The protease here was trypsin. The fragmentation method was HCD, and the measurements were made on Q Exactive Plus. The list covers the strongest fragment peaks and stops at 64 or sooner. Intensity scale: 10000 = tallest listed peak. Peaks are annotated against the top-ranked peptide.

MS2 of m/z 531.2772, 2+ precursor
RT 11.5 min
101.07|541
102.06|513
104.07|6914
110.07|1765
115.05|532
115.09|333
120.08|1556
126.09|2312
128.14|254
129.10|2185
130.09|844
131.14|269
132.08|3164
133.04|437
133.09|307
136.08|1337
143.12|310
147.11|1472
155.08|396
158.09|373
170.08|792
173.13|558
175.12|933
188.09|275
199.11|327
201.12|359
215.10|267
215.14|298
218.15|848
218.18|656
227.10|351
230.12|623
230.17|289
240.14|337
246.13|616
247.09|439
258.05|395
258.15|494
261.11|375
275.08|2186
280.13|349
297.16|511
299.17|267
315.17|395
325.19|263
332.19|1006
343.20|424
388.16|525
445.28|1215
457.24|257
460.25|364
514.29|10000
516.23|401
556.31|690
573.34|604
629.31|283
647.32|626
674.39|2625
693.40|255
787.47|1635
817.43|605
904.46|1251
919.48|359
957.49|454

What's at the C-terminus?
It is lysine (K).

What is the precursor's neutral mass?
The neutral mass is 1060.540 Da, from (m/z − 1.00728) × 2.

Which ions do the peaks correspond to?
{"147.11": "y1", "218.15": "y2", "332.19": "y3", "445.28": "y4", "573.34": "y5", "674.39": "y6", "787.47": "y7", "275.08": "b2", "388.16": "b3", "129.10": "y1-H2O", "130.09": "y1-NH3", "201.12": "y2-NH3", "315.17": "y3-NH3", "556.31": "y5-NH3", "258.05": "b2-NH3", "247.09": "a2", "299.17": "internal LNA", "325.19": "internal LTQ-H2O", "343.20": "internal LTQ", "457.24": "internal TQLN", "101.07": "imm. Q", "133.04": "imm. C(cam)"}

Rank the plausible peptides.
NC(cam)LTQLNAK 99%

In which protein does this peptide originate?
Phosphoenolpyruvate carboxylase 1 (PEP1, P04711), residues 195 to 203; it is shared, with other genes numbering 5.

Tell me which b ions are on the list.
b2 and b3.